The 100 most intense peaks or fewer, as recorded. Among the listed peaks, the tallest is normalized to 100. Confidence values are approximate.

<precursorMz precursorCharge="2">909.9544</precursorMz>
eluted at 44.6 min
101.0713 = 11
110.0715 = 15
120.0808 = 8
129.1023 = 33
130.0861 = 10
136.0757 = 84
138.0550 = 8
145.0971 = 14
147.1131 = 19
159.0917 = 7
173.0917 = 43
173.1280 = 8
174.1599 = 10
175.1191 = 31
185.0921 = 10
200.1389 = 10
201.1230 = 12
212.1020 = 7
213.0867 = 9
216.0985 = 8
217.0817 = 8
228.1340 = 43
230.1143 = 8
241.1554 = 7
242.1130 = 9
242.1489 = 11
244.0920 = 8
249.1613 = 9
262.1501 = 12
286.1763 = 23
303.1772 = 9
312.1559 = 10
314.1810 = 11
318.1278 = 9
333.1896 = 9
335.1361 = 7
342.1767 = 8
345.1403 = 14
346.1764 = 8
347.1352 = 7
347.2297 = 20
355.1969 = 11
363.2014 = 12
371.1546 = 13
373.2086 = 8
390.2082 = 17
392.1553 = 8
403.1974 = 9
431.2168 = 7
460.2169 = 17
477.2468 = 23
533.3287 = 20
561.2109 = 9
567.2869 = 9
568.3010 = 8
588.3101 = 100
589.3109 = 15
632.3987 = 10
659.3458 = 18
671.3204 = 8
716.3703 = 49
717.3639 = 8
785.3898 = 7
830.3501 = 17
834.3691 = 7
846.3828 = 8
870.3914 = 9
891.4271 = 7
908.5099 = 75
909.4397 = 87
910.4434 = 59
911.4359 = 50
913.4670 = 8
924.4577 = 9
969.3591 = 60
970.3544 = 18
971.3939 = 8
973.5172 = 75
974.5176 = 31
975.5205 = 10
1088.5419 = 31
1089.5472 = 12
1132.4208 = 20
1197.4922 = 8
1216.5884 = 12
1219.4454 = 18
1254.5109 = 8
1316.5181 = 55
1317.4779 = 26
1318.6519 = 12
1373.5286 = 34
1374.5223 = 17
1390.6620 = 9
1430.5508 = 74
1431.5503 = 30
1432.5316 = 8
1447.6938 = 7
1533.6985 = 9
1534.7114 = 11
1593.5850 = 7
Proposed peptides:
  TALSETQDPDDISVTVK (confident, 99%)
PTMs: none | Formula: C76H127N19O32 | Intensity explained: 20% | Cleavages seen: 9 of 16 | Precursor neutral mass: 1817.894 Da
Ions assigned:
imm. Q: 101.07
y1-H2O: 129.10
y1-NH3: 130.09
a2: 145.10
y1: 147.11
b2: 173.09
b3: 286.18
y3: 347.23
b4-H2O: 355.20
b4: 373.21
y5: 533.33
b8: 846.38
y9: 973.52
y9 isotope: 974.52
y9 2nd isotope: 975.52
y10: 1088.54
y10 isotope: 1089.55
y11: 1216.59

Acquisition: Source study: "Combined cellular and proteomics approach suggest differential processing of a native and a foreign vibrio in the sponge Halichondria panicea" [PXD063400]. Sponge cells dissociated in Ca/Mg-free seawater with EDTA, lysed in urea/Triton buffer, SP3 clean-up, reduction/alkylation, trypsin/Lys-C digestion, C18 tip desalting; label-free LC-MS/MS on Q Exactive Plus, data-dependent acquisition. Experimental condition: organism: Halichondria panicea; material: dissociated sponge cells. Digestion protease: trypsin. MS instrument: Q Exactive Plus | fragmentation: HCD.